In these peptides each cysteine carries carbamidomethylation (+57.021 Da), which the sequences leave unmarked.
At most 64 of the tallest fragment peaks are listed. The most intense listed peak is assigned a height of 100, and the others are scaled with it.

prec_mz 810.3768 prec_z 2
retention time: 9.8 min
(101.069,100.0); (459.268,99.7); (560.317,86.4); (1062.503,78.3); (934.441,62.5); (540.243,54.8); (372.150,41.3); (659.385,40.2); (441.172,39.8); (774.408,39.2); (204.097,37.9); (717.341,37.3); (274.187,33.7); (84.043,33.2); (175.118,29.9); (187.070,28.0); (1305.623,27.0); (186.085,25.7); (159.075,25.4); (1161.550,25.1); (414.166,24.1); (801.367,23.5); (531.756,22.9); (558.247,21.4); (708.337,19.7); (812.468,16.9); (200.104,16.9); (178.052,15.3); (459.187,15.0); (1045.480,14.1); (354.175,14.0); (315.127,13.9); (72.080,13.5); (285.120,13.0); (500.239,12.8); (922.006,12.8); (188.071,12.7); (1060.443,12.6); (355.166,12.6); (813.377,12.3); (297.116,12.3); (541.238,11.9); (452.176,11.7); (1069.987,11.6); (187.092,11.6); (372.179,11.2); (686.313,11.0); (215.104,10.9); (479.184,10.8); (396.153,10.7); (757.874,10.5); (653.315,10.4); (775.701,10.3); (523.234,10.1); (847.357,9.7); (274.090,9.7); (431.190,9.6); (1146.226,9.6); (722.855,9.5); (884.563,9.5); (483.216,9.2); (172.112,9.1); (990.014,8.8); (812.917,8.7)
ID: DAQGSVQCDVTGQVR
Confidence: 99%
Modified residues: only the fixed ones
Elemental formula: C63H106N22O26S
Precursor mass error: +1.3 ppm
Explained intensity: 72%
Cleavages seen: 12 of 14
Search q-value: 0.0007
Interpreted peaks:
(101.069,100.0) = imm Q; (459.268,99.7) = y4; (560.317,86.4) = y5; (1062.503,78.3) = y9; (934.441,62.5) = y8; (540.243,54.8) = b6-H2O; (372.150,41.3) = b4; (659.385,40.2) = y6; (441.172,39.8) = b5-H2O; (774.408,39.2) = y7; (204.097,37.9) = ?; (717.341,37.3) = y13²⁺; (274.187,33.7) = y2; (84.043,33.2) = ?; (175.118,29.9) = y1; (187.070,28.0) = b2; (1305.623,27.0) = y12; (186.085,25.7) = ?; (159.075,25.4) = a2; (1161.550,25.1) = y10; (414.166,24.1) = ?; (801.367,23.5) = precursor-H2O²⁺; (531.756,22.9) = y9²⁺; (558.247,21.4) = b6; (708.337,19.7) = y13-H2O²⁺; (812.468,16.9) = ?; (200.104,16.9) = int AQ; (178.052,15.3) = ?; (459.187,15.0) = b5; (1045.480,14.1) = y9-NH3; (354.175,14.0) = ?; (315.127,13.9) = b3; (72.080,13.5) = imm V; (285.120,13.0) = ?; (500.239,12.8) = ?; (922.006,12.8) = ?; (188.071,12.7) = ?; (1060.443,12.6) = b10; (355.166,12.6) = ?; (813.377,12.3) = ?; (297.116,12.3) = b3-H2O; (541.238,11.9) = ?; (452.176,11.7) = ?; (1069.987,11.6) = ?; (187.092,11.6) = ?; (372.179,11.2) = ?; (686.313,11.0) = b7; (215.104,10.9) = int DV; (479.184,10.8) = ?; (396.153,10.7) = ?; (757.874,10.5) = ?; (653.315,10.4) = y12²⁺; (775.701,10.3) = ?; (523.234,10.1) = y9-NH3²⁺; (847.357,9.7) = ?; (274.090,9.7) = ?; (431.190,9.6) = a5; (1146.226,9.6) = ?; (722.855,9.5) = ?; (884.563,9.5) = ?; (483.216,9.2) = ?; (172.112,9.1) = ?; (990.014,8.8) = ?; (812.917,8.7) = ?

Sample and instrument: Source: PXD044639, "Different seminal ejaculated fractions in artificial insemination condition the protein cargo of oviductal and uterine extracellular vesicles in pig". The biological source of the sample is Sus scrofa domesticus. Conditions of this sample: strain: Large White x Landrace crossbred sows; time: day 6 after onset of estrus or insemination; method: Agilent 6550 Q-TOF, reversed-phase C18, positive ESI, auto MS/MS. Digestion: trypsin. How were the ions fragmented? By CID.